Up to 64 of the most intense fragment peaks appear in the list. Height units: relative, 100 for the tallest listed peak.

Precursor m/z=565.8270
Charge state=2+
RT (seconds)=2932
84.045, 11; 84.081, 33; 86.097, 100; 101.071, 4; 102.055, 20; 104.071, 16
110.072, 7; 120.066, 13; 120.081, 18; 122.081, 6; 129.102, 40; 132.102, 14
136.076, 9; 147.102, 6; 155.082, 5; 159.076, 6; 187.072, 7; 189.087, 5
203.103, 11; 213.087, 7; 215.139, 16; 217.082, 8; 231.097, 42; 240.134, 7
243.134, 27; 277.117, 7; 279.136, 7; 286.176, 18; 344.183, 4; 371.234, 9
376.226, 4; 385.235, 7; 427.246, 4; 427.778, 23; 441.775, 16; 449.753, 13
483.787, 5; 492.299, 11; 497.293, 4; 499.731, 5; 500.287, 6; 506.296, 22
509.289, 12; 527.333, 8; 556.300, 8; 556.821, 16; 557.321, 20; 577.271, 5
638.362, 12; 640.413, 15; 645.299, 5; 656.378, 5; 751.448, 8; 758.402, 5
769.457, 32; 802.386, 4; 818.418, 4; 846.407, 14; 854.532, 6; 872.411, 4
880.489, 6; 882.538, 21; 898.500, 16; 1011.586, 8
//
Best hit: REKIIELET, almost certain
Modified residues: none | Chemical formula: C49H87N13O17 | Monoisotopic mass: 1129.6343 Da | Share of listed intensity explained: 53% | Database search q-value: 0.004 | Organism: Homo sapiens
Fragment annotation: 84.045 -> immonium E-H2O, 84.081 -> immonium K-NH3, 86.097 -> immonium L/I, 102.055 -> y1-H2O, 120.066 -> y1, 215.139 -> internal IE-CO, 231.097 -> y2-H2O, 243.134 -> internal IE, 344.183 -> y3-H2O, 376.226 -> b6-H2O^2, 385.235 -> b6^2, 441.775 -> b7^2, 497.293 -> b8-H2O^2, 506.296 -> b8^2, 527.333 -> b4, 556.821 -> precursor-H2O^2, 557.321 -> precursor-NH3^2, 640.413 -> b5, 751.448 -> b6-H2O, 769.457 -> b6, 882.538 -> b7, 1011.586 -> b8

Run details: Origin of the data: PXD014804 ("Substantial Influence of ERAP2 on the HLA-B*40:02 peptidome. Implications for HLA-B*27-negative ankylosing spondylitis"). Origin (species): Homo sapiens. Which protease was used? None; the peptides were measured undigested. Spectra were recorded on Q Exactive using HCD fragmentation.